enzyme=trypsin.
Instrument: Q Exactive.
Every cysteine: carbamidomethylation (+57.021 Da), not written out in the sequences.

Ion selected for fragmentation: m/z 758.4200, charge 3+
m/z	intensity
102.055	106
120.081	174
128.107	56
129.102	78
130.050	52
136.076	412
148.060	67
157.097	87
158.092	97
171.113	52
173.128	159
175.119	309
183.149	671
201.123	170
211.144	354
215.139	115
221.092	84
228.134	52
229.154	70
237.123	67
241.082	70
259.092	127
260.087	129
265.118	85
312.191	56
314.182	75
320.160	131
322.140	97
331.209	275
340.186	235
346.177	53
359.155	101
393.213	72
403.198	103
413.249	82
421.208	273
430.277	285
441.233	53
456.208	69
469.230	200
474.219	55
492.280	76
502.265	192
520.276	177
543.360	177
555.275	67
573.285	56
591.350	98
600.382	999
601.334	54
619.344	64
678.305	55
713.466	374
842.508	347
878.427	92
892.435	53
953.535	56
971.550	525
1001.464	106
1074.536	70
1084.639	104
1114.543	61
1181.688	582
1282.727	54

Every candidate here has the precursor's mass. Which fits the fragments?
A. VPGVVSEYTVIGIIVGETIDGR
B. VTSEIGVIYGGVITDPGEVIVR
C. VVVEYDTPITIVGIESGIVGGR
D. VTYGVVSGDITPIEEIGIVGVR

Select D (VTYGVVSGDITPIEEIGIVGVR). Counting the matched b and y ions gives 1 for A, 2 for B, 1 for C and 17 for D.

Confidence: secure
Annotated peaks: 102.055: E immonium, 129.102: internal-GV-CO, 136.076: Y immonium, 157.097: internal-GV, 158.092: y1-NH3, 171.113: internal-IG, 173.128: a2, 175.119: y1, 183.149: internal-PI-CO, 201.123: b2, 211.144: internal-PI, 215.139: internal-IT, 221.092: internal-YG, 237.123: internal-TY-CO, 241.082: internal-EE-H2O, 259.092: internal-EE, 260.087: internal-SGD, 265.118: internal-TY, 312.191: internal-ITP, 314.182: y3-NH3, 320.160: internal-YGV, 322.140: internal-TYG, 331.209: y3, 340.186: internal-PIE, 346.177: b3-H2O, 359.155: internal-VSGD, 393.213: a4, 403.198: b4-H2O, 413.249: y4-NH3, 421.208: b4, 430.277: y4, 441.233: internal-TPIE, 469.230: internal-PIEE, 492.280: a5, 502.265: b5-H2O, 520.276: b5, 543.360: y5, 591.350: y11 2+, 600.382: y6, 601.334: b6-H2O, 619.344: b6, 713.466: y7, 842.508: y8, 878.427: b9, 953.535: y9-H2O, 971.550: y9, 1074.536: b11-H2O, 1084.639: y10, 1181.688: y11, 1282.727: y12